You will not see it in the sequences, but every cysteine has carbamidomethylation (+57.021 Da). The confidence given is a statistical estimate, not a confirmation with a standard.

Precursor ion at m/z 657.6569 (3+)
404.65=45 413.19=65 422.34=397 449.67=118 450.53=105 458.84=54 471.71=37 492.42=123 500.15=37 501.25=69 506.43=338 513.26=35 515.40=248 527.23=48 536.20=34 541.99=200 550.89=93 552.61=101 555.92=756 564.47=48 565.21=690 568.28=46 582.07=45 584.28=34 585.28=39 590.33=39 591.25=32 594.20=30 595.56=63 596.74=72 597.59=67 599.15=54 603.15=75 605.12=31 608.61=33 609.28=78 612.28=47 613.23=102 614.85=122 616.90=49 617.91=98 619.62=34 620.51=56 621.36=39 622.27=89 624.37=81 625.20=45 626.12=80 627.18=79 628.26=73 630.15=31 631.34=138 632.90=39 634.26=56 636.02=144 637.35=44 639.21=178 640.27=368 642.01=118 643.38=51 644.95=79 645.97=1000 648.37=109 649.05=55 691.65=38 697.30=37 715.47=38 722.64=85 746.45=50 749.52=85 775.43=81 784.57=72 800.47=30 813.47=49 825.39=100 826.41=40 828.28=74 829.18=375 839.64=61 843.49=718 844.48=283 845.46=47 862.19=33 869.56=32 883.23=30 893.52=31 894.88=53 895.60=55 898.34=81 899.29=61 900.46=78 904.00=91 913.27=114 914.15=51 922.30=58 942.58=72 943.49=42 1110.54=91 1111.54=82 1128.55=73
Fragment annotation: y4 at 536.20; b7 at 715.47; b12-18^2+ at 624.37; b8^2+ or y7^2+ at 422.34; b10-18^2+ or y9-18^2+ at 506.43; y9^2+ or b10^2+ at 515.40; b11-18^2+ or y10-18^2+ at 555.92; y10^2+ or b11^2+ at 565.21; b8-18 or y7-18 at 825.39; y7 or b8 at 843.49; b11-18 or y10-18 at 1110.54
Candidates:
* MKPLSASQVSVHIGMDDR | 0.30

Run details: In terms of species, the sample is from Mus musculus. Sample conditions: strain: Neuro2A; material: cells; extract: anti-FLAG immunoprecipitate, SDS-PAGE separated. Digested with trypsin. The measurements were made on LTQ Orbitrap. MS2 resolution: low (0.5 m/z tolerance).